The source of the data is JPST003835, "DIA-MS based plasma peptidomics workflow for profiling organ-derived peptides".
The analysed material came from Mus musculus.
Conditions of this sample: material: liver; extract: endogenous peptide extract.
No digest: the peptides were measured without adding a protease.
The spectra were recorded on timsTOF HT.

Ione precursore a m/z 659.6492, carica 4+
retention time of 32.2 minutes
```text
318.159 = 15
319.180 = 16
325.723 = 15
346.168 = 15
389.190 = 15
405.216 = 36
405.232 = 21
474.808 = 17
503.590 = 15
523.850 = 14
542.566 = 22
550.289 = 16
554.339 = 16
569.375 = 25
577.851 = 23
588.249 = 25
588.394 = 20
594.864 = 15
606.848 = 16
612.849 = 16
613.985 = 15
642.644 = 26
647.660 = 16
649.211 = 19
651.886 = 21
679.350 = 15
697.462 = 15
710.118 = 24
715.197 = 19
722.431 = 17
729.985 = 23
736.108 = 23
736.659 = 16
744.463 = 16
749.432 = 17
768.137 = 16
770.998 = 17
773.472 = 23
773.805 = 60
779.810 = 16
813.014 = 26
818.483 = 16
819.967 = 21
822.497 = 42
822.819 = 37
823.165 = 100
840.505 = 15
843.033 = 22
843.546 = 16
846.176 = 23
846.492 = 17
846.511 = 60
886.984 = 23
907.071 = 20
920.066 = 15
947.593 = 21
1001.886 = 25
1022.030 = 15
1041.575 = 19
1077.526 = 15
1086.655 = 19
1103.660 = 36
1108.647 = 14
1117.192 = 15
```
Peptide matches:
  VAFSTFVAKPVGKEKVHLKPVLLQ - 0.90
Modifications: none
Theoretical neutral mass: 2634.5625 Da
Mass error: +2.0 ppm
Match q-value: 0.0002
Protein match: Acetyl-coenzyme A thioesterase (Acot12, Q9DBK0)
Location: 107-130
Species: Mus musculus
Stretches of unproven order: T5-A8, P10-K15, H17-L18, P20-Q24
Peaks accounted for: 405.22 (b4) | 523.85 (y9^2+) | 569.38 (y5) | 697.46 (y6) | 744.46 (y20^3+) | 773.47 (y21^3+) | 773.81 (y21^3+ 13C) | 822.50 (y22^3+) | 843.03 (y15^2+) | 846.18 (y23^3+) | 846.51 (y23^3+ 13C) | 907.07 (y16^2+) | 947.59 (y8)